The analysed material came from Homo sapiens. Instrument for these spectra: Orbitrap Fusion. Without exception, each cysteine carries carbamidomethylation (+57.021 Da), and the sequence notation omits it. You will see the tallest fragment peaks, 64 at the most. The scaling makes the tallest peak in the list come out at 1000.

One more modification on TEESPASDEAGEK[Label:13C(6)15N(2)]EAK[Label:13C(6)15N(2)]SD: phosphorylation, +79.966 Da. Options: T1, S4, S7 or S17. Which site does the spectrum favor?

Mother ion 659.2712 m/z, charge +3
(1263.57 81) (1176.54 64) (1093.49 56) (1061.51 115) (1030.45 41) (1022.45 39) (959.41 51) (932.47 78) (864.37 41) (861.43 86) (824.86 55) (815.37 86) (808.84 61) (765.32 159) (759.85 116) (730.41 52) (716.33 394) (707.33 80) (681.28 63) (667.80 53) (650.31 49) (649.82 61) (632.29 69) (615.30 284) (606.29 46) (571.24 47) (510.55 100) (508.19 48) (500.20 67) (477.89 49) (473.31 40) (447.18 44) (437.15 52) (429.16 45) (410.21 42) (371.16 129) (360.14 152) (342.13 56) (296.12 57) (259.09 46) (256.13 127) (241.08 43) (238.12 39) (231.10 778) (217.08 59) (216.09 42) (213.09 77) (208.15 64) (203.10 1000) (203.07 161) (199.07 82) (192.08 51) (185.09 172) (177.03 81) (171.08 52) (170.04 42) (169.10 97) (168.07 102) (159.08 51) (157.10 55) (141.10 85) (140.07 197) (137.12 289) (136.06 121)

TEESPASDEAGEK[Label:13C(6)15N(2)]EAK[Label:13C(6)15N(2)]S[Phospho]D, modified at S17. What is seen for y3 at 437.15, y4 at 508.19 and y8 at 959.41 fits S17 and does not fit S7. Localization to S17 is in line with y3 at 437.15, y12 2+ at 681.28 and y14 2+ at 765.32; localization to S4 is not. Placement on S17 fits b2 at 231.10, b3 at 360.14 and y14 2+ at 765.32; placement on T1 does not.

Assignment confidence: secure
Assignments: y3 at 437.15, y4 at 508.19, y8 at 959.41, y9 at 1030.45, y12 2+ at 681.28, y14 2+ at 765.32, y15 2+ at 808.84, b2 at 231.10, b3 at 360.14, b4 at 447.18, y2-H3PO4 at 203.07, y4-H3PO4 at 410.21, y8-H3PO4 at 861.43, y9-H3PO4 at 932.47, y10-H3PO4 at 1061.51, y10-H2O 2+ at 571.24, y11-H3PO4 at 1176.54, y12-H3PO4 at 1263.57, y12-H3PO4 2+ at 632.29, y13-H3PO4 2+ at 667.80, y14-H3PO4 2+ at 716.33, y15-H3PO4 2+ at 759.85, b2-H2O at 213.09, b3-H2O at 342.13, b4-H2O at 429.16, a2 at 203.10, internal-PA-CO at 141.10, internal-SP-CO at 157.10, internal-AS at 159.08, internal-PA at 169.10, internal-SP at 185.09, internal-ES-H2O at 199.07, internal-AK[Label:13C(6)15N(2)] at 208.15, internal-ES at 217.08, internal-SPA-H2O at 238.12, internal-EE-H2O at 241.08, internal-SPA at 256.13, internal-EE at 259.09, internal-PASD at 371.16, internal-K[Label:13C(6)15N(2)]EAK[Label:13C(6)15N(2)] at 473.31, internal-PASDE at 500.20